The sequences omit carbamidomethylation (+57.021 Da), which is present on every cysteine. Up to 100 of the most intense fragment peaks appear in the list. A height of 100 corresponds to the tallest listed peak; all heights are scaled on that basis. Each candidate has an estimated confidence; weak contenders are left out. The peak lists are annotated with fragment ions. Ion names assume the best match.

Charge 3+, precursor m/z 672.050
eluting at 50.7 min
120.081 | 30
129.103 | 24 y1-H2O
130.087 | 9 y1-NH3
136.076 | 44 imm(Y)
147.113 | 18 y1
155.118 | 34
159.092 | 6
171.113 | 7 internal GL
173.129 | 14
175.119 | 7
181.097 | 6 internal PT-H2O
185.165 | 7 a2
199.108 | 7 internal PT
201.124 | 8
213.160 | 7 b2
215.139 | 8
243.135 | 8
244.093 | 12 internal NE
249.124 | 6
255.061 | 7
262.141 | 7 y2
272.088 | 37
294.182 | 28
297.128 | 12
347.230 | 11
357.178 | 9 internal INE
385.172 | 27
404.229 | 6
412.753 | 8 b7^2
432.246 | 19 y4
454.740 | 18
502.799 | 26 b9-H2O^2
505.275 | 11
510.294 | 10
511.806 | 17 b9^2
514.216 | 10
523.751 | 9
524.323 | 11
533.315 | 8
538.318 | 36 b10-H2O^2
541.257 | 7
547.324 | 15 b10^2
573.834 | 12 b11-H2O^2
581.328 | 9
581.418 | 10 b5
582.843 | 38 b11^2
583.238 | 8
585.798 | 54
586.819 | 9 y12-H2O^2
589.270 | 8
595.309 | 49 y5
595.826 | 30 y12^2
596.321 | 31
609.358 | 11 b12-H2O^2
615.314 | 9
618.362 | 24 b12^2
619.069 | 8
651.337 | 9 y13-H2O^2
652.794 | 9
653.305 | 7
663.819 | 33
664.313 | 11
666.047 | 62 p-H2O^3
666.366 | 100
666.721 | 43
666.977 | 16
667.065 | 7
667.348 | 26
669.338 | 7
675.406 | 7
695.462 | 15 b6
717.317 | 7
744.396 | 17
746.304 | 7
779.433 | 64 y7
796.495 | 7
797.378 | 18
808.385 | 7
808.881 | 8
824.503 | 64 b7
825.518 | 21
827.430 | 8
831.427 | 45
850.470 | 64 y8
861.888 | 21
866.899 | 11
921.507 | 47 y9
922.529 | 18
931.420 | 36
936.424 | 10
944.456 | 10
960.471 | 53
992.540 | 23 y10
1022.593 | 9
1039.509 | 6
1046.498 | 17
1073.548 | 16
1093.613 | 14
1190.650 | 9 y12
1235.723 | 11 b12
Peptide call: VLRVINEPTAAALAYGLDK - 99%
Mods: none; Calculated mass: 2013.1259 Da; Source protein: Stress-70 protein, mitochondrial (HSPA9, P38646); Protein positions: 216-234

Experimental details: Sample origin: Homo sapiens. Peptide fragmentation: HCD.